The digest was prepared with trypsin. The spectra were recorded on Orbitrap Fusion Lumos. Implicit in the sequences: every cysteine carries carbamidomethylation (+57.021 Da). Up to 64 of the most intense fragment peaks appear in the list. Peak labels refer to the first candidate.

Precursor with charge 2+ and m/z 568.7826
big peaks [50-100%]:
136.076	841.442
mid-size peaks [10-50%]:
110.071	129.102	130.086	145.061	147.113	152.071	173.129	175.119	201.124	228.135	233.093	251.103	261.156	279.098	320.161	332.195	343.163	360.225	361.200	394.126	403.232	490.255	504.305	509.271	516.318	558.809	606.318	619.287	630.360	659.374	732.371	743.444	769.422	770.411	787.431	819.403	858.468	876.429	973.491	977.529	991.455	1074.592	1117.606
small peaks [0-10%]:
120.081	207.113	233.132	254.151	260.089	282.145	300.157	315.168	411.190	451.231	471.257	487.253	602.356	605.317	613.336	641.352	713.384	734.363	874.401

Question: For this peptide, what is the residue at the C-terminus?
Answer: Lysine, written K.

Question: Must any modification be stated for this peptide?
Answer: None.

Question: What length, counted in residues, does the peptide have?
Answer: 10 residues long.

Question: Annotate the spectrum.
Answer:
147.113 y1 +K
332.195 y3 +NA
403.232 y4 +A
516.318 y5 +L
630.360 y6 +N
743.444 y7 +I
858.468 y8 +D
973.491 y9 +D
487.253 y9^2+
279.098 b2 +YD
394.126 b3 +D
129.102 y1-18
130.086 y1-17
201.124 y2-17
315.168 y3-17
613.336 y6-17
841.442 y8-17
251.103 a2
343.163 internal-DIN
136.076 Imm-Y

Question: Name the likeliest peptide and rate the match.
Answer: YDDINLANAK
Conf.: 99%

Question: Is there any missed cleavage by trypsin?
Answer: Missed sites: 0.

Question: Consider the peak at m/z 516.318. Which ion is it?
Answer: It is y5 at m/z 516.318: the last 5 residues (LANAK), charge 1+.